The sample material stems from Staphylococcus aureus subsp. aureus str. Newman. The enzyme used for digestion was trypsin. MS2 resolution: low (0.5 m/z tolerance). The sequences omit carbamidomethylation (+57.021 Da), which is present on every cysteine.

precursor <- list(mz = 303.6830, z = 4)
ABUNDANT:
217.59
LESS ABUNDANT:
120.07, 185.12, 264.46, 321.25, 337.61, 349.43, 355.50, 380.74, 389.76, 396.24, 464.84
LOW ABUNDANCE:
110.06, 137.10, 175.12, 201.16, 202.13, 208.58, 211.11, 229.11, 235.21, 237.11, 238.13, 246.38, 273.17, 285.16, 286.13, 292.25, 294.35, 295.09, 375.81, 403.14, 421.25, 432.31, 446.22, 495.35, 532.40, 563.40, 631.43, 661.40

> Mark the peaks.
y1 +R(+10.01) 185.12
y2 +K(+8.01) 321.25
y4 +EL 563.40
y6^2 +VE 396.24
y7^2 +H 464.84
b3 +FK(+8.01)H 421.25
b3^2 211.11
b6^2 +VEE 389.76
y4-H2O^2 273.17
b3-H2O 403.14
b5-H2O 631.43
b6-H2O^2 380.74
y3^2 or b5^3 217.59
imm(F) 120.07

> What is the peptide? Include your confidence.
FK(+8.01)HVEELK(+8.01)R(+10.01)
Estimated probability: 0.99
Alternative assignments: none

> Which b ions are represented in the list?
b3 and b6.

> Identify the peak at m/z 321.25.
The m/z 321.25 peak is y2, meaning the last 2 residues (KR), charge 1+.

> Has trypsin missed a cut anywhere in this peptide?
Zero missed sites.

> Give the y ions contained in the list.
y1, y2, y4, y6 and y7.